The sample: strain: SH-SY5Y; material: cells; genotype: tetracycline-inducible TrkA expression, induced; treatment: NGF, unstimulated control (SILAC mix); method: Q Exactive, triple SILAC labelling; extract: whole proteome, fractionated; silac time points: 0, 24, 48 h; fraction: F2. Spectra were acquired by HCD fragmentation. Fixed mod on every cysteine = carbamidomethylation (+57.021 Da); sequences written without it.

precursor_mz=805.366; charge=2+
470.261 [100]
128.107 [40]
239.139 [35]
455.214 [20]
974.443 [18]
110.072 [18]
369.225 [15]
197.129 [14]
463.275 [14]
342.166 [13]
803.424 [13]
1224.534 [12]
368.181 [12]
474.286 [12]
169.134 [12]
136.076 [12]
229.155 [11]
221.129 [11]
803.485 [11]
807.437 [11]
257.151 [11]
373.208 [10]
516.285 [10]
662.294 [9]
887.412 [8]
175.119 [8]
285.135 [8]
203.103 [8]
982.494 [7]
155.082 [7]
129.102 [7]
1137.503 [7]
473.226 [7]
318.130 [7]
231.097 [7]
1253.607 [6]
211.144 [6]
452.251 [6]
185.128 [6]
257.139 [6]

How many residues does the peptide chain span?
Number of residues: 14.

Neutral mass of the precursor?
1608.717 Da, from (m/z − 1.00728) × 2.

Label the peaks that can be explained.
373.208 y3; 470.261 y4; 887.412 y8; 974.443 y9; 1137.503 y10; 1224.534 y11; 257.151 b2; 473.226 b4; 129.102 y1-H2O; 452.251 y4-H2O; 239.139 b2-H2O; 368.181 b3-H2O; 455.214 b4-H2O; 128.107 a1; 229.155 a2; 203.103 internal TE-CO; 231.097 internal TE; 318.130 internal TES; 136.076 imm Y

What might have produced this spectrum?
[Acetyl]-LTESYSSSQDPPEK - 0.99

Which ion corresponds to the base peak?
m/z 470.261 corresponds to y4, i.e. the last 4 residues (PPEK), charge 1+.